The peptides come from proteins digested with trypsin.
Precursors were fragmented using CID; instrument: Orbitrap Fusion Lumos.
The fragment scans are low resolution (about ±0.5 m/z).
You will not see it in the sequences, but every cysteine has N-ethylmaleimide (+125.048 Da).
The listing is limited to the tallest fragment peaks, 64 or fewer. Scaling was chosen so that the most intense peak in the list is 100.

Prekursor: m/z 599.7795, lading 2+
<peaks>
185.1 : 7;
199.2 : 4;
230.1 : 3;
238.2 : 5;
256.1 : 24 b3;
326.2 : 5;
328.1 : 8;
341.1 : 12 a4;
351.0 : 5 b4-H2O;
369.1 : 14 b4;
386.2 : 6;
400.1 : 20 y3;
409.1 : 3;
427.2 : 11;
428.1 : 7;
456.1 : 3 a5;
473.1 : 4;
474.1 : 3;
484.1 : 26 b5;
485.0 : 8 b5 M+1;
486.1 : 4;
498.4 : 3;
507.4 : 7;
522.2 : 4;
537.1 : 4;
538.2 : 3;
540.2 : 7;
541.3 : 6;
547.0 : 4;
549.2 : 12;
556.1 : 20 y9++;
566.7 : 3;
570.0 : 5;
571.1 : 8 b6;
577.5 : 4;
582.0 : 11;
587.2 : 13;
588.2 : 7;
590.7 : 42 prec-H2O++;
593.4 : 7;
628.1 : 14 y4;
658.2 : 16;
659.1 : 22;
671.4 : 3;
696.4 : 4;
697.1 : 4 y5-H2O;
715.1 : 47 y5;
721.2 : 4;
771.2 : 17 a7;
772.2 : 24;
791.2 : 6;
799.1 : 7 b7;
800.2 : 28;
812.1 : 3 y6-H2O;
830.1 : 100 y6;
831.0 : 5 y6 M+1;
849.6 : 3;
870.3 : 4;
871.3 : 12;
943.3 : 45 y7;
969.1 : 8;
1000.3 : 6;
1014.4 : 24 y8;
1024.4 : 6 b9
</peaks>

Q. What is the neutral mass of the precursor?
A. 1197.544 Da = 2 × (m/z − 1.00728).

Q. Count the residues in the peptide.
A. Residues: 10.

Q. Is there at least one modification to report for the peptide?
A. No, nothing to report.

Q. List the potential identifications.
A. SPALDSCPQR (high)